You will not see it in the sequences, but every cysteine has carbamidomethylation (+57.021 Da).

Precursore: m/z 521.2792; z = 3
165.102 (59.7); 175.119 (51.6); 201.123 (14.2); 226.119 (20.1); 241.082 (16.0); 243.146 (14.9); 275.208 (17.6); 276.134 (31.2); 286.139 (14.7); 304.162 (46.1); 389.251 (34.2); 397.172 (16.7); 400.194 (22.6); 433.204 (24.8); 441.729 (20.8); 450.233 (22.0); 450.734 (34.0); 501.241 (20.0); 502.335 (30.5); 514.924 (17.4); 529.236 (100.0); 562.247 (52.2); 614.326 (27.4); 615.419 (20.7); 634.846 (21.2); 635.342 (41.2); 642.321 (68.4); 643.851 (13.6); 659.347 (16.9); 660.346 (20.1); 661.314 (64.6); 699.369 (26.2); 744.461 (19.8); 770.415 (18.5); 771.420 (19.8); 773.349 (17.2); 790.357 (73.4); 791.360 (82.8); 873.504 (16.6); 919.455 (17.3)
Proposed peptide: FQQEK(fo)EELINKK (0.85)
Molecular formula: C69H112N18O23 | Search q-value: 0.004 | Order taken from the database: F1-Q2, Q3-K5
Explained peaks:
275.208 y2
389.251 y3
502.335 y4
615.419 y5
744.461 y6
873.504 y7
643.851 y10++
276.134 b2
634.846 y10-H2O++
635.342 y10-NH3++

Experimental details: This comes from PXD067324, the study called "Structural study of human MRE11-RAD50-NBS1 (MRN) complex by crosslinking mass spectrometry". Sample origin: Homo sapiens. Recorded for this sample: material: purified recombinant MRN complex with ATM and DNA; strain: Expi293F (expression host); treatment: BS3 crosslinking with 80 bp dsDNA, ATP and ATM; extract: in-gel trypsin digest. The protease here was trypsin. Instrument of acquisition: Orbitrap Exploris 480. These are deconvoluted peaks, so an ion of higher charge, the precursor included, can appear at its 1+ m/z.